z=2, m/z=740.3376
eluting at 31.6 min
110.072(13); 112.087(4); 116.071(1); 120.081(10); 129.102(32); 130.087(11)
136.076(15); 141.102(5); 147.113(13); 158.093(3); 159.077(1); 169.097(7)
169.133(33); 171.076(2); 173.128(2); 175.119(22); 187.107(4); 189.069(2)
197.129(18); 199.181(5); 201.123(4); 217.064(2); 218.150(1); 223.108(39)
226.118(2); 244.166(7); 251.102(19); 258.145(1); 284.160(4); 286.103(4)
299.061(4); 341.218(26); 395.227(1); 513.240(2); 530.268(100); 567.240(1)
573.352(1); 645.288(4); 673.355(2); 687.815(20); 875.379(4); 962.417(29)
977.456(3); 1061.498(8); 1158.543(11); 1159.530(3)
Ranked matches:
- SYAPVSTEDPGNSR - 99%
Modifications: none
Elemental formula: C61H94N18O25
Monoisotopic mass: 1478.6638 Da
Precursor mass error: -2.1 ppm
Intensity explained: 69%
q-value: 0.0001
Source protein: Isoform 2 of Syntaxin-43 (SYP43, Q9SUJ1-2)
Location: 62-75
Species: Arabidopsis thaliana
Precursor neutral mass: 1478.661 Da
Order not shown by the fragments: S1-Y2, T7-E8, P10-S13
Fragment assignments: y5 530.268, a2 223.108, internal-PV-CO 169.133, y9 962.417, y1 175.119, y13-H2O^2+ 687.815, b2 251.102, internal-PV 197.129, imm. Y 136.076, y11 1158.543, y10 1061.498, internal-AP 169.097, internal-AP-CO 141.102, y8 875.379, imm. R-NH3 112.087, internal-PVS 284.160, y6 645.288, internal-VS 187.107, y1-NH3 158.093, y5-NH3 513.240

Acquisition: Sample species: Arabidopsis thaliana. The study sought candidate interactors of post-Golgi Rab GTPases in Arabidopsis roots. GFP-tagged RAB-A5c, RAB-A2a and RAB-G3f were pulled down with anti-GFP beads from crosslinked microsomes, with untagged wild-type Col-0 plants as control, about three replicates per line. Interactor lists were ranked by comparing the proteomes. The protease used was trypsin. Which instrument? Q Exactive.